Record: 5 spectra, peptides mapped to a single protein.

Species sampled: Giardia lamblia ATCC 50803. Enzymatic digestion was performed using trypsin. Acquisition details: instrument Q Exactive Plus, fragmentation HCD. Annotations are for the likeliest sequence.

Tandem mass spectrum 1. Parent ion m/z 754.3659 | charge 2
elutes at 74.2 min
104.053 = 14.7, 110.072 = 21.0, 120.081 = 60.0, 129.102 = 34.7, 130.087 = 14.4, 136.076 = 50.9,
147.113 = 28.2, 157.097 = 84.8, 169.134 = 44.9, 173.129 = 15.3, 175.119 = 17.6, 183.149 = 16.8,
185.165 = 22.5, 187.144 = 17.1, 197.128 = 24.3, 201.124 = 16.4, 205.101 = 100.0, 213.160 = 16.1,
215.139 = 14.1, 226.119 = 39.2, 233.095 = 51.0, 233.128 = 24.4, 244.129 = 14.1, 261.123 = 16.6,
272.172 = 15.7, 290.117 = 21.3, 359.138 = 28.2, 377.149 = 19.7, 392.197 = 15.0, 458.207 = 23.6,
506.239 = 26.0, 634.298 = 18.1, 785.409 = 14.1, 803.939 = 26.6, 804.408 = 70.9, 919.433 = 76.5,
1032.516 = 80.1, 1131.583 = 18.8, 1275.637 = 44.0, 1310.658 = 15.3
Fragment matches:
| m/z | ion |
|---|---|
| 147.113 | y1 |
| 392.197 | y3 |
| 506.239 | y4 |
| 634.298 | y5 |
| 804.408 | y7 |
| 919.433 | y8 |
| 1032.516 | y9 |
| 1131.583 | y10 |
| 1275.637 | y12 |
| 233.095 | b2 |
| 290.117 | b3 |
| 377.149 | b4 |
| 129.102 | y1-H2O |
| 130.087 | y1-NH3 |
| 359.138 | b4-H2O |
| 458.207 | b5-H2O |
| 205.101 | a2 |
| 185.165 | int(VL-CO) |
| 213.160 | int(VL) |
| 226.119 | int(GSV-H2O) |
| 244.129 | int(GSV) |
| 104.053 | Imm-M |
Rank 1: TMGSVLDGLQNNMK
Assignment confidence: 0.99
Lower-ranked matches: nothing close

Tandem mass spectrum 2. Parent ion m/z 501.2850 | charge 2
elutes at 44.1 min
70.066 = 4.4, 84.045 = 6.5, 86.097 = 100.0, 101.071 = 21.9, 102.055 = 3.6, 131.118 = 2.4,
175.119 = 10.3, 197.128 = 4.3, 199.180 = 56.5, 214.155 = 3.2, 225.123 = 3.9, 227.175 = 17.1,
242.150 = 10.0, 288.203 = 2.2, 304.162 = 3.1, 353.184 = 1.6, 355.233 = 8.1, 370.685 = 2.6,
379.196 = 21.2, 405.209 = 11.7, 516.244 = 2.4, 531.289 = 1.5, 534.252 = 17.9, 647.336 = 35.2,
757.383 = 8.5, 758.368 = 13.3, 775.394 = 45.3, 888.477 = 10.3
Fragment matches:
| m/z | ion |
|---|---|
| 175.119 | y1 |
| 304.162 | y2 |
| 405.209 | y3 |
| 534.252 | y4 |
| 647.336 | y5 |
| 775.394 | y6 |
| 888.477 | y7 |
| 227.175 | b2 |
| 355.233 | b3 |
| 516.244 | y4-H2O |
| 757.383 | y6-H2O |
| 758.368 | y6-NH3 |
| 379.196 | y6-H2O²⁺ |
| 199.180 | a2 |
| 214.155 | int(LQ-CO) |
| 242.150 | int(LQ) |
| 84.045 | Imm-E-H2O |
| 86.097 | Imm-L/I |
| 101.071 | Imm-Q |
| 102.055 | Imm-E |
Rank 1: ILQLETER
Assignment confidence: 0.99
Lower-ranked matches: nothing close

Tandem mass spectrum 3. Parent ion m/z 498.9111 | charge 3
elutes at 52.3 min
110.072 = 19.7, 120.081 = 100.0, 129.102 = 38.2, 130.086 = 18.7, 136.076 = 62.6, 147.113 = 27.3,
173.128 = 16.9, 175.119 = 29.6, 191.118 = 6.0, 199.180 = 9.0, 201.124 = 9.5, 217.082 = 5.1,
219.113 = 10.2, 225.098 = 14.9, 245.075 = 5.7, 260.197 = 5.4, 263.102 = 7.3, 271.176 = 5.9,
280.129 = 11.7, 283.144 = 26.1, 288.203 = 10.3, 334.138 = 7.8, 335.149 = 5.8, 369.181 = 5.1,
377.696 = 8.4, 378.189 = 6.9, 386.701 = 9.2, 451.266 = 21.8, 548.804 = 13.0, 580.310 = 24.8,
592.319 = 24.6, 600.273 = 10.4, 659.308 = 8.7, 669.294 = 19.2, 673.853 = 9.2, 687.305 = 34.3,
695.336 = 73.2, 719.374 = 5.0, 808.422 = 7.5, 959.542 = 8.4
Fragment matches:
| m/z | ion |
|---|---|
| 175.119 | y1 |
| 288.203 | y2 |
| 451.266 | y3 |
| 580.310 | y4 |
| 695.336 | y5 |
| 808.422 | y6 |
| 600.273 | b5 |
| 687.305 | b6 |
| 271.176 | y2-NH3 |
| 669.294 | b6-H2O |
| 335.149 | b6-H2O²⁺ |
| 659.308 | a6 |
| 173.128 | int(SI-CO) |
| 201.124 | int(SI) |
| 217.082 | int(DE-CO) |
| 245.075 | int(DE) |
| 136.076 | Imm-Y |
Rank 1: ADREQSIDEYLR
Assignment confidence: 0.99
Lower-ranked matches: nothing close

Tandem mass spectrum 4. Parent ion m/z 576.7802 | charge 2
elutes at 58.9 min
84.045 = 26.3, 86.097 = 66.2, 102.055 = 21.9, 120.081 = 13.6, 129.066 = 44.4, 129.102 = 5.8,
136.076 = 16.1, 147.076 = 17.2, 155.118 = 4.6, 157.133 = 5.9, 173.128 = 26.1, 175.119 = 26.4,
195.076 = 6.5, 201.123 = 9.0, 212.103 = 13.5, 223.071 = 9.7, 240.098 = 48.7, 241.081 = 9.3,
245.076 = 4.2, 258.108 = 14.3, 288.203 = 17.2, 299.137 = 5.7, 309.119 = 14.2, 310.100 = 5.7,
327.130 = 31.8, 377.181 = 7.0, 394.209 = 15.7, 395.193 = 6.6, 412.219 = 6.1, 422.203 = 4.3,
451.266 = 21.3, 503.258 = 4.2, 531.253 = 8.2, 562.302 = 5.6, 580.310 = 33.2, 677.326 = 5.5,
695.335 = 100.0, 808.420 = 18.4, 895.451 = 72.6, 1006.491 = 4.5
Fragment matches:
| m/z | ion |
|---|---|
| 175.119 | y1 |
| 288.203 | y2 |
| 451.266 | y3 |
| 580.310 | y4 |
| 695.335 | y5 |
| 808.420 | y6 |
| 895.451 | y7 |
| 258.108 | b2 |
| 562.302 | y4-H2O |
| 677.326 | y5-H2O |
| 1006.491 | y8-NH3 |
| 503.258 | y8-H2O²⁺ |
| 240.098 | b2-H2O |
| 241.081 | b2-NH3 |
| 327.130 | b3-H2O |
| 102.055 | a1 |
| 173.128 | int(SI-CO) |
| 201.123 | int(SI) |
| 245.076 | int(DE) |
| 84.045 | Imm-E-H2O |
| 86.097 | Imm-L/I |
| 136.076 | Imm-Y |
Rank 1: EQSIDEYLR
Assignment confidence: 0.99
Lower-ranked matches: nothing close

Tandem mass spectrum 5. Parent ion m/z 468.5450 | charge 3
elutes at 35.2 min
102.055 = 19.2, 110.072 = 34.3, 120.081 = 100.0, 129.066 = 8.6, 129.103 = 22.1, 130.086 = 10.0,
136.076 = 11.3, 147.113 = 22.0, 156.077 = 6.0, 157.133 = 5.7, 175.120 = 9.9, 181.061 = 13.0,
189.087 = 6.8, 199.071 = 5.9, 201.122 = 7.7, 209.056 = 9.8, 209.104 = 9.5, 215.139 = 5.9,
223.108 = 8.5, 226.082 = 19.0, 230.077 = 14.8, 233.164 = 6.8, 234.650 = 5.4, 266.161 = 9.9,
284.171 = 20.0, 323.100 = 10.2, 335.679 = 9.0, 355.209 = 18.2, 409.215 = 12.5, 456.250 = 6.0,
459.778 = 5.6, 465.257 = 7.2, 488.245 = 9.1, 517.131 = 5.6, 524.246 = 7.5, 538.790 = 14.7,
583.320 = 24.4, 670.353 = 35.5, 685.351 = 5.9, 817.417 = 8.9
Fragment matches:
| m/z | ion |
|---|---|
| 147.113 | y1 |
| 284.171 | y2 |
| 355.209 | y3 |
| 234.650 | y4²⁺ |
| 583.320 | y5 |
| 670.353 | y6 |
| 335.679 | y6²⁺ |
| 817.417 | y7 |
| 409.215 | y7²⁺ |
| 129.103 | y1-H2O |
| 130.086 | y1-NH3 |
| 266.161 | y2-H2O |
| 226.082 | b2-H2O |
| 102.055 | a1 |
| 209.104 | int(AH) |
| 230.077 | int(ND) |
| 110.072 | Imm-H |
| 120.081 | Imm-F |
Rank 1: ENNDNFSDLAHK
Assignment confidence: 0.99
Lower-ranked matches: nothing close

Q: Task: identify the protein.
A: Delta giardin (GL50803_0086676, A0A644FAT1, Giardia intestinalis).

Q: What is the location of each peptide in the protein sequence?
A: ILQLETER (56-63), ENNDNFSDLAHK (96-107), ADREQSIDEYLR (178-189), EQSIDEYLR (181-189), TMGSVLDGLQNNMK (237-250).

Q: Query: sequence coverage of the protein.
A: The protein has 268 residues and they cover 46 of them (17%).